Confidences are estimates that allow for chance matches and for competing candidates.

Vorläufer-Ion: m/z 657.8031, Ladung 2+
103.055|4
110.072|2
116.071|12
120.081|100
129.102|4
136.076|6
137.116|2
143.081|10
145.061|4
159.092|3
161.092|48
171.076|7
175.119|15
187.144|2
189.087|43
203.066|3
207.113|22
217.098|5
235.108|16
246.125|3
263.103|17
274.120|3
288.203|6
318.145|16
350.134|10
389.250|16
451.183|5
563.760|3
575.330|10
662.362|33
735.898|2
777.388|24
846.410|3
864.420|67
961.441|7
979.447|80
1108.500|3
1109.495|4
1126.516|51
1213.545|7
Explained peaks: 120.081: imm(F), 159.092: imm(W), 161.092: a2, 171.076: b2-H2O, 175.119: y1, 189.087: b2, 203.066: internal-DS, 207.113: internal-SF-CO, 217.098: internal-SF-H2O, 235.108: internal-SF, 246.125: internal-SW-CO, 263.103: internal-FD, 274.120: internal-SW, 288.203: y2, 318.145: b3-H2O, 350.134: internal-SFD, 389.250: y3, 451.183: b4, 563.760: y9++, 575.330: y4, 662.362: y5, 777.388: y6, 846.410: y7-H2O, 864.420: y7, 961.441: y8-H2O, 979.447: y8, 1108.500: y9-H2O, 1109.495: y9-NH3, 1126.516: y9, 1213.545: y10
Candidate sequences:
1. TSFDSDSWTLR, near certain
Formula: C57H83N15O21 | Theoretical neutral mass: 1313.5888 Da | Precursor error: +2.2 ppm | Matched intensity: 93% | Source protein: T-lymphocyte activation antigen CD86 (CD86, P42081) | Protein's organism: Homo sapiens | Precursor neutral mass: 1313.592 Da

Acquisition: The biological source of the sample is Homo sapiens. Conditions of this sample: extract: whole proteome; method: triplex SILAC (light/medium/heavy), basic reversed-phase fractionation, Q Exactive; silac mix: light DMSO, medium lenalidomide 1 uM, heavy lenalidomide 10 uM; fraction: 03. The proteins underwent trypsin digestion. Ion dissociation was performed by HCD.